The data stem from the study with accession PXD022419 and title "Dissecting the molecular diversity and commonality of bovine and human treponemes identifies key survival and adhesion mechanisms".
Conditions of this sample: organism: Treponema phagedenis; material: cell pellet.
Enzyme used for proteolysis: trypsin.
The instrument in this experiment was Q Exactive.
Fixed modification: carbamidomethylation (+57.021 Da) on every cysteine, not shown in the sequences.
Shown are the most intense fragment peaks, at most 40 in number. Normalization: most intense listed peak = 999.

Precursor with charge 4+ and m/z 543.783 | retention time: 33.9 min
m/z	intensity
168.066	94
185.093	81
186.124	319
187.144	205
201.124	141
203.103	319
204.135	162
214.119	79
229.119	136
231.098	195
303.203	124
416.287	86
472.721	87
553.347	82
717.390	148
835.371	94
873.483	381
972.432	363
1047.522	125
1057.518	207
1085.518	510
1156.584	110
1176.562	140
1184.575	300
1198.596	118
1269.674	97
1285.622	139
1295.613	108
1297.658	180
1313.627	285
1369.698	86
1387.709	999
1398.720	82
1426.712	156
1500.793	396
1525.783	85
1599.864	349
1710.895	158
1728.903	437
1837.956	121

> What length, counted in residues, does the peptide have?
A total of 19 residues.

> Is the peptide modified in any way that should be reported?
No, none.

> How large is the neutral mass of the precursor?
The expression (m/z − 1.00728) × 4 evaluates to 2171.103 Da.

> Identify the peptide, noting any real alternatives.
TENVEVLPDRAEHEHLVGK - very high

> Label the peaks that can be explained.
y2-H2O 186.124, VE-CO internal 201.124, a2 203.103, y2 204.135, NV internal 214.119, VE internal 229.119, b2 231.098, y3 303.203, y4 416.287, y5 553.347, y12-H2O 1369.698, y12 1387.709, y13 1500.793, y14 1599.864, y15-H2O 1710.895, y15 1728.903

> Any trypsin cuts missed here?
The sequence shows 1: after R10.

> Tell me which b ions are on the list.
b2.

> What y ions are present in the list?
y2, y3, y4, y5, y12, y13, y14 and y15.